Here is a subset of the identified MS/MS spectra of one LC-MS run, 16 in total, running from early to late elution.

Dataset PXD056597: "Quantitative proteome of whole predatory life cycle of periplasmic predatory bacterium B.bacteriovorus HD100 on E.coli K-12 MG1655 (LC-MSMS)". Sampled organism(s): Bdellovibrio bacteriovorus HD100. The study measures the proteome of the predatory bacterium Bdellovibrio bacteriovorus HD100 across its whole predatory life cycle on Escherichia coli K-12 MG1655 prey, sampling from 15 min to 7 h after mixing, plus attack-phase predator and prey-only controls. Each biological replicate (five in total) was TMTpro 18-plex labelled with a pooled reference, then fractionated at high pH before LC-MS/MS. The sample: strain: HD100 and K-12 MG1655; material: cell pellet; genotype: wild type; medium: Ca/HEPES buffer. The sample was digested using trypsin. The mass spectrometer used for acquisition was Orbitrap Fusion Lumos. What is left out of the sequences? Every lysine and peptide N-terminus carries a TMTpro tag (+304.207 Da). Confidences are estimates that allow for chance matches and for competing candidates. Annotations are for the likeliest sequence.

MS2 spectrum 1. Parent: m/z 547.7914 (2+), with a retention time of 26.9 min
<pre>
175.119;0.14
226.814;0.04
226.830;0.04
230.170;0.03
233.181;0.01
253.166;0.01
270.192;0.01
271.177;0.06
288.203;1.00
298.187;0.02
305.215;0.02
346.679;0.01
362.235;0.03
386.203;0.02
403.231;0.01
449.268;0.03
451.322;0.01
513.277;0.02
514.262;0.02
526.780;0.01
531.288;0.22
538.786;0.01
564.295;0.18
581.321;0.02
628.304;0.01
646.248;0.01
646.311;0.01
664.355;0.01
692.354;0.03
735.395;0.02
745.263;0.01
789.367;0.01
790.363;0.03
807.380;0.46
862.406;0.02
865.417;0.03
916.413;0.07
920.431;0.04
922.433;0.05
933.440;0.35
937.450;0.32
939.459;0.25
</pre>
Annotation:
ion	m/z
y1 +R	175.12
y2 +L	288.20
y3 +D	403.23
y4 +Q	531.29
y5 +D	646.31
b1 +G	362.24
b2 +S	449.27
b3 +D	564.30
b4 +Q	692.35
b5 +D	807.38
y2-H2O	270.19
y2-NH3	271.18
y3-NH3	386.20
y4-H2O	513.28
y4-NH3	514.26
y5-H2O	628.30
b5-H2O	789.37
a4	664.36
precursor-H2O++	538.79
cleaved tag	305.22
Match: GSDQDLR (confident, 99%)
Precursor neutral mass: 1093.568 Da; Stretches of unproven order: none

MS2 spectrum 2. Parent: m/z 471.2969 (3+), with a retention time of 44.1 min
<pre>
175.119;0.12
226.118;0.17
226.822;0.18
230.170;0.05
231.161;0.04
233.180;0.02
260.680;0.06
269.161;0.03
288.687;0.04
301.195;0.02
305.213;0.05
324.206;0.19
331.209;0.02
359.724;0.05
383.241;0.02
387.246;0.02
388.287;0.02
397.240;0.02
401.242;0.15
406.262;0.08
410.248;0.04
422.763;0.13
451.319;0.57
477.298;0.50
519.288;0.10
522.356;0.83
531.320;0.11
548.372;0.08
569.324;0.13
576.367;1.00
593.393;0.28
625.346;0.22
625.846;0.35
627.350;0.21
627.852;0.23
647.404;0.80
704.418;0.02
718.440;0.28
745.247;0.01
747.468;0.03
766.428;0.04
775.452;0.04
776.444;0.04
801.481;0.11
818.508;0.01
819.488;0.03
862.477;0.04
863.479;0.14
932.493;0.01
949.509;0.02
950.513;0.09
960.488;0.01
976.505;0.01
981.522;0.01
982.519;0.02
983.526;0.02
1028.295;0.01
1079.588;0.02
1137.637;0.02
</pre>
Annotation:
ion	m/z
y1 +K	451.32
y2 +A	522.36
y3 +A	593.39
y5++ +AT	383.24
b1 +T	406.26
b2 +A	477.30
b3 +V	576.37
b4 +A	647.40
b5 +A	718.44
b6 +T	819.49
y3-NH3++	288.69
y5-H2O	747.47
y6-H2O	818.51
y6-NH3++	410.25
b6-H2O	801.48
a3	548.37
cleaved tag	305.21
Match: TAVAATAAK (confident, 99%)
Precursor neutral mass: 1410.869 Da; Stretches of unproven order: none
Another precursor seems to contribute: RSPFVTSGVR, 3+, precursor 470.61. Ions: y1 175.12, y3 331.21, y5 519.29, y8 862.48, y9 949.51

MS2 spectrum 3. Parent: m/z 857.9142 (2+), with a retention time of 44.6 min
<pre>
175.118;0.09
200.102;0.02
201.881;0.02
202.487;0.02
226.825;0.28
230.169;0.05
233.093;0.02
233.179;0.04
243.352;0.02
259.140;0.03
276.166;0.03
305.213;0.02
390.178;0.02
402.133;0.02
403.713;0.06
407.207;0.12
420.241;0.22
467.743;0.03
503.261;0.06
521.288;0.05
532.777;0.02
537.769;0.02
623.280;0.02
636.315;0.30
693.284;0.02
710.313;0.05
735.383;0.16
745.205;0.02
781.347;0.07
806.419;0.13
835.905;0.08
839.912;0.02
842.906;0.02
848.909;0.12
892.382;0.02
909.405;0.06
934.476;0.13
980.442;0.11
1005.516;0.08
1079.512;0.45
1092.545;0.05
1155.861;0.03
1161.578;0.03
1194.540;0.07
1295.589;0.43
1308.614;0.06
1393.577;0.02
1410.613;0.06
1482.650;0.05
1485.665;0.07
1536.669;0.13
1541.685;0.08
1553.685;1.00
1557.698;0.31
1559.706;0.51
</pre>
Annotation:
ion	m/z
y1 +R	175.12
y2 +T	276.17
y3 +M	407.21
y5 +SE	623.28
y6 +S	710.31
y7 +A	781.35
y8 +Q	909.41
y9 +A	980.44
y10 +V	1079.51
y11 +D	1194.54
y12 +T	1295.59
b1 +D	420.24
b2 +T	521.29
b3 +D	636.32
b4 +V	735.38
b5 +A	806.42
b6 +Q	934.48
b7 +A	1005.52
b8 +S	1092.55
b10 +SE	1308.61
y2-NH3	259.14
y3-NH3	390.18
y6-NH3	693.28
y8-NH3	892.38
b9-H2O	1161.58
precursor-H2O++	848.91
int. AQ	200.10
int. MT	233.09
cleaved tag	305.21
Match: DTDVAQASSEMTR (confident, 99%)
Precursor neutral mass: 1713.814 Da; Stretches of unproven order: S9-E10

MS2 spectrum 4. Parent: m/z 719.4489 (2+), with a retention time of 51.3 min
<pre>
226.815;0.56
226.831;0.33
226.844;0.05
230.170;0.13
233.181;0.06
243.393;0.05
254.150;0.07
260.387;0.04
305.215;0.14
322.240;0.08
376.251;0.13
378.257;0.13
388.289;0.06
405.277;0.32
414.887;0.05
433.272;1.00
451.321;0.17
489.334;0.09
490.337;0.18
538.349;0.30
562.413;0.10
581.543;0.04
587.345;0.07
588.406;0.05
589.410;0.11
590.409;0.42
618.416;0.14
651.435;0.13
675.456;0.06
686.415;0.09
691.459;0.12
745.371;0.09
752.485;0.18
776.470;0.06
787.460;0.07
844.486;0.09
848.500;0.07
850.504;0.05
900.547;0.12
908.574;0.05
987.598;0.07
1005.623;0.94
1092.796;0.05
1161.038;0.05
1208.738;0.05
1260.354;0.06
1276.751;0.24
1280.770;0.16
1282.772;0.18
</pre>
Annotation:
ion	m/z
y1 +K	451.32
y2 +S	538.35
y3 +I	651.44
y4 +T	752.49
y6 +GV	908.57
y7 +P	1005.62
b1 +Q	433.27
b3 +PG	587.35
b4 +V	686.42
b5 +T	787.46
b6 +I	900.55
a1	405.28
int. PGV	254.15
cleaved tag	305.22
Match: QPGVTISK (confident, 99%)
Precursor neutral mass: 1436.883 Da; Stretches of unproven order: none

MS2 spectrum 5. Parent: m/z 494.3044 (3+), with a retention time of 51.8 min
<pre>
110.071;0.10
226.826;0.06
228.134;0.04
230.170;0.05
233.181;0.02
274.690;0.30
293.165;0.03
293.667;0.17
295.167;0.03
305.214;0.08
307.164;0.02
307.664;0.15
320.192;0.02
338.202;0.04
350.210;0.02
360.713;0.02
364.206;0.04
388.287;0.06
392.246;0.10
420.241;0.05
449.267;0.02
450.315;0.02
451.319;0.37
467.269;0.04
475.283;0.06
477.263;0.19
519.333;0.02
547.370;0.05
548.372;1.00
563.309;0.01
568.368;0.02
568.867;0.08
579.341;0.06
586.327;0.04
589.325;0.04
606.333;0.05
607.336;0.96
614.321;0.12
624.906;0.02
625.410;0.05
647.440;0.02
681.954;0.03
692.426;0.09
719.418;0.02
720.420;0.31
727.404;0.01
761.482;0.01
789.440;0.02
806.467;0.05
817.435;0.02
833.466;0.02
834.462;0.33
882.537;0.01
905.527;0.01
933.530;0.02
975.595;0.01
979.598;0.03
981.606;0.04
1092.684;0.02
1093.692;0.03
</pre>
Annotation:
ion	m/z
y1 +K	451.32
y2 +P	548.37
y2++	274.69
y3 +V	647.44
y4 +N	761.48
b1 +S	392.25
b3 +TN	607.34
b4 +I	720.42
b5 +N	834.46
b6 +V	933.53
b2-H2O	475.28
b3-H2O	589.33
b5-NH3	817.44
a3	579.34
a4	692.43
a5	806.47
int. NI	228.13
cleaved tag	305.21
Match: STNINVPK (confident, 99%)
Precursor neutral mass: 1479.891 Da; Stretches of unproven order: T2-N3

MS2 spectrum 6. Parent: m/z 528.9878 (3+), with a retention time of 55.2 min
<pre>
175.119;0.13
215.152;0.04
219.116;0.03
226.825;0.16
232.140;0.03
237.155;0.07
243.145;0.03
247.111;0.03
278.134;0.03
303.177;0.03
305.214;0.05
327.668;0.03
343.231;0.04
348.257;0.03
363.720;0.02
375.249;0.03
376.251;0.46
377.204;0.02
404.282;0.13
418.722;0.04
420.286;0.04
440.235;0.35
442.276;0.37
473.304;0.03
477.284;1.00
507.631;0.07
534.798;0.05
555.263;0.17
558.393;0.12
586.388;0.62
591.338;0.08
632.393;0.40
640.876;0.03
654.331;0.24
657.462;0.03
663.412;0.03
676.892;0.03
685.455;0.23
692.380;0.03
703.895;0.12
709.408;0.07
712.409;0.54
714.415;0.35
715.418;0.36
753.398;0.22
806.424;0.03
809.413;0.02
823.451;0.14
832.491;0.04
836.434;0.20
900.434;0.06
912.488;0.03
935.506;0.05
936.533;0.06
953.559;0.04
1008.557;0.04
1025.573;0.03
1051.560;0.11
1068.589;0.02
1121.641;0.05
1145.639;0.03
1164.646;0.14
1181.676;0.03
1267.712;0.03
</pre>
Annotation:
ion	m/z
y1 +R	175.12
y2 +G	232.14
y4 +PI	442.28
y6++ +QR	363.72
y8 +IN	953.56
y8++	477.28
y9 +D	1068.59
y9++	534.80
y10 +I	1181.68
y10++	591.34
b1 +V	404.28
b3 +ID	632.39
y6-NH3	709.41
y7-NH3	823.45
y8-NH3	936.53
y9-NH3	1051.56
y10-NH3	1164.65
cleaved tag	305.21
Match: VIDINQRPIGR (confident, 99%)
Precursor neutral mass: 1583.942 Da; Stretches of unproven order: I4-N5, Q6-R7, P8-I9
Another precursor seems to contribute: APLVM[+15.9949]VVDHQR, 3+, precursor 528.97. Ions: y2 303.18, y3 440.24, b2 473.30, y4 555.26, b3 586.39, y5 654.33, b4 685.46, y6 753.40, b5 832.49, y7 900.43

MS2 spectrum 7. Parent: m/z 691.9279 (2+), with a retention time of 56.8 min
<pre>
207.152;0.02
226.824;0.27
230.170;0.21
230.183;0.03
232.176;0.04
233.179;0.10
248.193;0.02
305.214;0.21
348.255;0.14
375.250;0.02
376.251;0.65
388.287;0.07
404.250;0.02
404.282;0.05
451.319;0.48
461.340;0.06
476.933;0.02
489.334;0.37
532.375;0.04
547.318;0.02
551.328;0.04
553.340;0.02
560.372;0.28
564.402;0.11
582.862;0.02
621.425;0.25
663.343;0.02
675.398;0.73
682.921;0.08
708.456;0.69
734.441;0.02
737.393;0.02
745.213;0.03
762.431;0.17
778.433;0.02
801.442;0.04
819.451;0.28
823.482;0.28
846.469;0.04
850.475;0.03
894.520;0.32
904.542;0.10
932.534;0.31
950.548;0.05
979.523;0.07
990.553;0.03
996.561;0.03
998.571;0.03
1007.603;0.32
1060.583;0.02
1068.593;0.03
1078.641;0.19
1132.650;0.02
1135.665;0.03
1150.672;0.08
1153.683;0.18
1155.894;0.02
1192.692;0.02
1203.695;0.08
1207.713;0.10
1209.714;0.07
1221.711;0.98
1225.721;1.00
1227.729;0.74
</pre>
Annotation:
ion	m/z
y1 +K	451.32
y2 +L	564.40
y3 +G	621.43
y4 +S	708.46
y5 +D	823.48
y6 +A	894.52
y7 +L	1007.60
b1 +A	376.25
b2 +L	489.33
b3 +A	560.37
b4 +D	675.40
b5 +S	762.43
b6 +G	819.45
b7 +L	932.53
b6-H2O	801.44
a1	348.26
a2	461.34
a3	532.38
a7	904.54
precursor-H2O++	682.92
cleaved tag	305.21
Match: ALADSGLK (confident, 99%)
Precursor neutral mass: 1381.841 Da; Stretches of unproven order: none

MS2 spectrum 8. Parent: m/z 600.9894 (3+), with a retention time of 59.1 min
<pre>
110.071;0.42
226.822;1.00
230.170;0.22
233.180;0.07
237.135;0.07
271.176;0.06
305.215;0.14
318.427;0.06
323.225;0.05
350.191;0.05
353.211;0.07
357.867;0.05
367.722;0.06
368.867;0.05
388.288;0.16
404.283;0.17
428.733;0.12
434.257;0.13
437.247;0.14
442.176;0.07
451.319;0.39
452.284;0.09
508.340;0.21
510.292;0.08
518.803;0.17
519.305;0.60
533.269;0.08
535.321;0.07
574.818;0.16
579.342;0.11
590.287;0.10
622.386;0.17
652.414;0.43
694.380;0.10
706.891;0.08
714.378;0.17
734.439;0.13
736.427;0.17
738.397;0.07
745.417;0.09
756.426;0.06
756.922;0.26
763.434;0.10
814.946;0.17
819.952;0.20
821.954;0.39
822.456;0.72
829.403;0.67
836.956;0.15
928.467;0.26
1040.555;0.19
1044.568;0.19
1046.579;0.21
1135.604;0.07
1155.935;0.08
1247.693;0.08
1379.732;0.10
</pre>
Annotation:
ion	m/z
y1 +K	451.32
y2 +G	508.34
y3 +N	622.39
y4 +N	736.43
y5++ +H	437.25
b1 +F	452.28
b3 +FD	714.38
b4 +D	829.40
b5 +V	928.47
b6++ +H	533.27
b7++ +N	590.29
y5-NH3++	428.73
imm. H	110.07
cleaved tag	305.22
Match: FFDDVHNNGK (confident, 99%)
Precursor neutral mass: 1799.946 Da; Stretches of unproven order: F2-D3

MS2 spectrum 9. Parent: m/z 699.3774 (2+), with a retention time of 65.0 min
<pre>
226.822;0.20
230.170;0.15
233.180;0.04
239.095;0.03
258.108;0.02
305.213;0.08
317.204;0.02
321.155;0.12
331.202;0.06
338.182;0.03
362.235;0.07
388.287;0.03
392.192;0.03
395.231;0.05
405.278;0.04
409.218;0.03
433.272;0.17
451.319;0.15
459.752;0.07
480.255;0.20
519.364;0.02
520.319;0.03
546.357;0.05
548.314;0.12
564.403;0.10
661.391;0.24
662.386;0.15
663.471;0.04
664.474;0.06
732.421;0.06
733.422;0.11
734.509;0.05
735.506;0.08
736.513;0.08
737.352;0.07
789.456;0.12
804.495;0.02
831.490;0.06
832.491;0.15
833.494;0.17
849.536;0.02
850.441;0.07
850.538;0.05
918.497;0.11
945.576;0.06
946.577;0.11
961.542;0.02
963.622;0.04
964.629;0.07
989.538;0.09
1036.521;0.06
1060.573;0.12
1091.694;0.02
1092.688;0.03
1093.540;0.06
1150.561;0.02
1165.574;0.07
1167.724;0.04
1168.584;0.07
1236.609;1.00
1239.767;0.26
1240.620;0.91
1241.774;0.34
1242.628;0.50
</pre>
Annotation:
ion	m/z
y2 +YR	338.18
y3 +A	409.22
y4 +A	480.26
y6 +QE	737.35
y7 +L	850.44
y8 +W	1036.52
b1 +G	362.24
b2 +W	548.31
b3 +L	661.39
b4 +Q	789.46
b5 +E	918.50
b6 +A	989.54
b7 +A	1060.57
y2-NH3	321.16
y3-NH3	392.19
a2	520.32
a6	961.54
cleaved tag	305.21
Match: GWLQEAAYR (confident, 99%)
Precursor neutral mass: 1396.740 Da; Stretches of unproven order: Y8-R9
Another precursor seems to contribute: QIDAVLK, 2+, precursor 697.95. Ions: y1 451.32, b2 546.36, y2 564.40, y3 663.47, b4 732.42, y4 734.51, b5 831.49, y5 849.54

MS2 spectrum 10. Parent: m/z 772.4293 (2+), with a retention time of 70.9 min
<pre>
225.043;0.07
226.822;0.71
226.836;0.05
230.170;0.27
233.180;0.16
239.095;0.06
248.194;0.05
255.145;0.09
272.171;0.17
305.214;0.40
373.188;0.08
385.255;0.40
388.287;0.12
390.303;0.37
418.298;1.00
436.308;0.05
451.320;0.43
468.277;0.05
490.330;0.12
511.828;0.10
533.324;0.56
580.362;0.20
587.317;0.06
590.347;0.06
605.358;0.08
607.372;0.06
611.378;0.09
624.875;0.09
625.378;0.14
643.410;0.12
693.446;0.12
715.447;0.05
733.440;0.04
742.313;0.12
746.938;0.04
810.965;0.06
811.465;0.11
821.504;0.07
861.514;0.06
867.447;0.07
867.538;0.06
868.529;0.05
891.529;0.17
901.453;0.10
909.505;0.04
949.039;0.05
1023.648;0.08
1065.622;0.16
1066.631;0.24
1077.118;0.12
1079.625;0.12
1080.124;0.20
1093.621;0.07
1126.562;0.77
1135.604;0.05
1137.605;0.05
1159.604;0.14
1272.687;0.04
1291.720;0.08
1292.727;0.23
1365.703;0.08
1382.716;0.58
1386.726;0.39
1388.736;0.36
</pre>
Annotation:
ion	m/z
y2 +PR	272.17
y3 +I	385.26
y5 +SD	587.32
y7 +WQ	901.45
y9 +PQ	1126.56
b1 +L	418.30
b3 +PQ	643.41
b7	1159.60
b8 +I	1272.69
y2-NH3	255.15
a1	390.30
int. PQWQSD	742.31
cleaved tag	305.21
Match: LPQWQSDIPR (confident, 98%)
Precursor neutral mass: 1542.844 Da; Stretches of unproven order: P2-Q3, W4-Q5, S6-D7, P9-R10

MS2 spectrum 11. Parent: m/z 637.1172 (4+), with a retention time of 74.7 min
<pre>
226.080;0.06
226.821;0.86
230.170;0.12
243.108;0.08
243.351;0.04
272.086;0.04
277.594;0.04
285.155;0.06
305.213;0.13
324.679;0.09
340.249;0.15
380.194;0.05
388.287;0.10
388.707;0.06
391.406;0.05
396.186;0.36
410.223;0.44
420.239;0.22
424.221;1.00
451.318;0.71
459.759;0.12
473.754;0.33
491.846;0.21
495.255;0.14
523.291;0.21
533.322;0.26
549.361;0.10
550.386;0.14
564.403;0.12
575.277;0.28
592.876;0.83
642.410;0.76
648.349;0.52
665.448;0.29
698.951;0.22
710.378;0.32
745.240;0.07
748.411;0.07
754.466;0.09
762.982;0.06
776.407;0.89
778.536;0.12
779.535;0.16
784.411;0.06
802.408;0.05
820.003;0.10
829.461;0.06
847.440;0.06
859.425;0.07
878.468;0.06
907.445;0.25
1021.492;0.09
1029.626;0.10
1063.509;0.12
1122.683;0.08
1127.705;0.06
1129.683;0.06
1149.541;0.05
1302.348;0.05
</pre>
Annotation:
ion	m/z
y1 +K	451.32
y2 +V	550.39
y3++ +K	491.85
y4++ +D	549.36
y5++ +S	592.88
y6++ +V	642.41
y7++ +L	698.95
y8++ +Q	762.98
y9++ +N	820.00
b1 +D	420.24
b2 +L	533.32
b3 +D	648.35
b4 +Q	776.41
b5 +M	907.45
b6 +N	1021.49
b7 +Q	1149.54
y8-NH3++	754.47
a4	748.41
int. NQ	243.11
cleaved tag	305.21
Match: DLDQMNQLVSDKVK (confident, 99%)
Precursor neutral mass: 2544.440 Da; Stretches of unproven order: none

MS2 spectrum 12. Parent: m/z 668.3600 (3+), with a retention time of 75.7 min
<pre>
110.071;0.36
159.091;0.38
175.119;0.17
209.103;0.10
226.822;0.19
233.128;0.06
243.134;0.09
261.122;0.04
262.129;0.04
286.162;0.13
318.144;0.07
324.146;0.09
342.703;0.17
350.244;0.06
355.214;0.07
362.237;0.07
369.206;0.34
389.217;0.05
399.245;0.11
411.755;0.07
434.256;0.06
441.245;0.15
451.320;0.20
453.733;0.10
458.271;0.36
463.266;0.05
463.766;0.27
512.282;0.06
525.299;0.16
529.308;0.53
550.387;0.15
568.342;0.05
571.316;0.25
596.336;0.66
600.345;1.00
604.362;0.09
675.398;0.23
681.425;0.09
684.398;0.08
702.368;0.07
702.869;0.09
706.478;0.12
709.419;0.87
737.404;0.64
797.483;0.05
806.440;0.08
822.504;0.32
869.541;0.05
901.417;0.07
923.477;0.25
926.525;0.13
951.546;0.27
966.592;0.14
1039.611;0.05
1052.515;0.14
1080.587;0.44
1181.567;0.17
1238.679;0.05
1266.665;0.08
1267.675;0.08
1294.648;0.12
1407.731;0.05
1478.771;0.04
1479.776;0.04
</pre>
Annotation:
ion	m/z
y1 +R	175.12
y4 +PSV	458.27
y5 +A	529.31
y6 +A	600.35
y7 +H	737.40
y7++	369.21
y8 +W	923.48
y10 +EE	1181.57
y11 +L	1294.65
y12 +L	1407.73
y13 +A	1478.77
b1 +G	362.24
b2 +Y	525.30
b3 +A	596.34
b4 +L	709.42
b5 +L	822.50
b6 +E	951.55
b7 +E	1080.59
b8 +W	1266.67
b9++ +H	702.37
y4-NH3	441.25
y5-NH3	512.28
y8-NH3++	453.73
a3	568.34
a4	681.43
a8	1238.68
int. HA	209.10
int. LE	243.13
int. WH	324.15
imm. H	110.07
imm. W	159.09
b9++ isotope	702.87
b8 isotope	1267.68
y13 isotope	1479.78
Match: GYALLEEWHAAPSVR (confident, 99%)
Precursor neutral mass: 2002.058 Da; Stretches of unproven order: P12-V14
Another precursor seems to contribute: EHIIEIPYGVVK, 3+, precursor 669.07. Ions: y1 451.32, y2 550.39, b2 571.32, b3 684.40, y4 706.48, b4 797.48, y5 869.54, b5 926.53, y6 966.59, b6 1039.61

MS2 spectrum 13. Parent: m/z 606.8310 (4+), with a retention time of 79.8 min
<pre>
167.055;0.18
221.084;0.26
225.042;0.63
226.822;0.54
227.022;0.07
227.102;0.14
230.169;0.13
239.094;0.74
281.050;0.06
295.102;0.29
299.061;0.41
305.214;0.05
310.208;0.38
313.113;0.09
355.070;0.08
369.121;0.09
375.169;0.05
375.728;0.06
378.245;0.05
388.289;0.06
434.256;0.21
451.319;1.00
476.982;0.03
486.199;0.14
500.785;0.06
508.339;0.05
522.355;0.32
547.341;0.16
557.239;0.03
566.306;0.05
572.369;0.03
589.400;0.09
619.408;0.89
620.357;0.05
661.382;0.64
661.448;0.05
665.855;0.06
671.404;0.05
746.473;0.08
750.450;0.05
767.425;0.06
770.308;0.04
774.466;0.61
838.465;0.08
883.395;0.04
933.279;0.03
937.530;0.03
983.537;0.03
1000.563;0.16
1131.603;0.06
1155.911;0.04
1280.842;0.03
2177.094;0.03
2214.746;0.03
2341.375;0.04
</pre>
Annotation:
ion	m/z
y1 +K	451.32
y2 +A	522.36
y3 +P	619.41
y3++	310.21
y4 +M	750.45
y4++	375.73
b1 +E	434.26
b2 +I	547.34
b3 +N	661.38
b4 +L	774.47
b6 +PE	1000.56
b7 +M	1131.60
b6-NH3	983.54
a4	746.47
int. PE	227.10
int. PEMQ	486.20
int. PEMQA	557.24
cleaved tag	305.21
Match: EINLPEMQAGSSIMPAK (confident, 99%)
Precursor neutral mass: 2423.295 Da; Stretches of unproven order: P5-E6, Q8-I13

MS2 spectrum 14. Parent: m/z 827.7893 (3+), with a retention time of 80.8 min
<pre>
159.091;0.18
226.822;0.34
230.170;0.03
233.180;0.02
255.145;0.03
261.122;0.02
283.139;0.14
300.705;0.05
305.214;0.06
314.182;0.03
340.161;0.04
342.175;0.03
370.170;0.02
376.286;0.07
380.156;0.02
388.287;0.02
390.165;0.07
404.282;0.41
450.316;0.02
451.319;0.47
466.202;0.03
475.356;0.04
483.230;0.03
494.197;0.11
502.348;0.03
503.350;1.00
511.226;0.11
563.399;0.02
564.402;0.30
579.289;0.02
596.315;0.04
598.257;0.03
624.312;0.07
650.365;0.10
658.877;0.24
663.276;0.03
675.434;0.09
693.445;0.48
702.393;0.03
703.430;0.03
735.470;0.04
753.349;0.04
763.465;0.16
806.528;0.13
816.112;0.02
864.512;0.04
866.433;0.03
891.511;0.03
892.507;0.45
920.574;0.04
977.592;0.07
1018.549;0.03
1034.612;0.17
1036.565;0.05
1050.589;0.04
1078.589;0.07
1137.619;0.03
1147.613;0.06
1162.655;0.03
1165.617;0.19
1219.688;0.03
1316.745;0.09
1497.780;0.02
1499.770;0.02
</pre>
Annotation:
ion	m/z
y1 +K	451.32
y2 +I	564.40
y3 +E	693.45
y4 +I	806.53
y5 +N	920.57
y6 +G	977.59
y7 +G	1034.61
y9 +GQ	1219.69
y10 +P	1316.75
y10++	658.88
y11++ +S	702.39
b1 +V	404.28
b2 +V	503.35
b4 +PY	763.47
b5 +E	892.51
b6 +W	1078.59
b7 +S	1165.62
y3-H2O	675.43
y10-NH3++	650.37
b7-H2O	1147.61
a1	376.29
a2	475.36
a4	735.47
a5	864.51
a6	1050.59
a7	1137.62
int. PY	261.12
int. PGQ	283.14
int. PGQG	340.16
int. GGNI	342.18
int. SPGQ	370.17
int. PYE	390.17
int. PGQGGN	511.23
int. PYEWS	663.28
imm. W	159.09
cleaved tag	305.21
Match: VVPYEWSPGQGGNIEIK (confident, 99%)
Precursor neutral mass: 2480.346 Da; Stretches of unproven order: P3-Y4, G9-Q10

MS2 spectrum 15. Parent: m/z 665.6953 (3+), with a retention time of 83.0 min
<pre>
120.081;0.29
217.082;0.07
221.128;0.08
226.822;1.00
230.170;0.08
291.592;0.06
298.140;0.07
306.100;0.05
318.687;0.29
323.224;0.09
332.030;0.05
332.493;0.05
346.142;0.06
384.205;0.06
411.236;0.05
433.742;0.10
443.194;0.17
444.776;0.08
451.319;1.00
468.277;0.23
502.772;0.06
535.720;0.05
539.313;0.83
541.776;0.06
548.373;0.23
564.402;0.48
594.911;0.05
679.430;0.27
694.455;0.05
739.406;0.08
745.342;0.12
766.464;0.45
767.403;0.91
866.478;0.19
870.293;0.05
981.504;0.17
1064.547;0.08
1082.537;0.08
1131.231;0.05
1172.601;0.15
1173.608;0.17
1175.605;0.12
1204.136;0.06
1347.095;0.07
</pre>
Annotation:
ion	m/z
y1 +K	451.32
y2 +L	564.40
y3 +D	679.43
y4 +S	766.46
b1 +Y	468.28
b2 +A	539.31
b4 +PM	767.40
b5 +V	866.48
b6 +D	981.50
b7 +T	1082.54
b7-H2O	1064.55
a4	739.41
int. DT	217.08
int. MVD	346.14
int. PMVD	443.19
imm. F	120.08
Match: YAPMVDTFSDLK (confident, 99%)
Precursor neutral mass: 1994.064 Da; Stretches of unproven order: P3-M4

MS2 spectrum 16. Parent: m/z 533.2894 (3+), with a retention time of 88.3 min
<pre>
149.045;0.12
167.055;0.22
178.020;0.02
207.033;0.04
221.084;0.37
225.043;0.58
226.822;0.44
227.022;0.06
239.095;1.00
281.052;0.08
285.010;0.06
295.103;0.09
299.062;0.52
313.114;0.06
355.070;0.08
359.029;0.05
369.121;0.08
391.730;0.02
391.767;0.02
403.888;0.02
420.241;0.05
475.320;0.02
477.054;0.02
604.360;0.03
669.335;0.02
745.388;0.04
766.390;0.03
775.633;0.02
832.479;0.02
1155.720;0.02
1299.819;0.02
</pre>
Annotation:
ion	m/z
y5	669.34
y6 +P	766.39
b2 +GL	475.32
b3 +E	604.36
b5 +ID	832.48
Match: GLEIDPAEFFR (fairly confident, 90%)
Precursor neutral mass: 1596.846 Da; Stretches of unproven order: G1-L2, I4-D5, A7-R11